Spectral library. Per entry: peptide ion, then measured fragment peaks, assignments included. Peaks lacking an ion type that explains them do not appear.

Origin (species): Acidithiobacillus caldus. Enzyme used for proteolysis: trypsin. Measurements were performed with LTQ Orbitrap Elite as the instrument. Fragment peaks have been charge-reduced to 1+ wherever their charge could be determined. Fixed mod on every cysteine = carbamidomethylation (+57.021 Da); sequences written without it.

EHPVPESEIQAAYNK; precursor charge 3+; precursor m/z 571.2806
[
	[261.164]=102 <y2>
	[404.241]=167 <y7++>
	[424.216]=477 <y3>
	[444.189]=150 <b8-H2O++>
	[453.202]=336 <b8++>
	[495.264]=511 <y4>
	[509.751]=999 <b9++>
	[549.259]=198 <y5-NH3>
	[566.292]=273 <y5>
	[609.305]=717 <b11++>
	[609.817]=523 <b11++ isotope>
	[644.826]=484 <b12++>
	[694.381]=819 <y6>
	[726.352]=288 <b13++>
	[783.375]=219 <b14++>
	[791.870]=267 <y14++>
	[807.446]=118 <y7>
	[905.420]=568 <b8>
	[1018.463]=72 <b9>
]
How sure: very high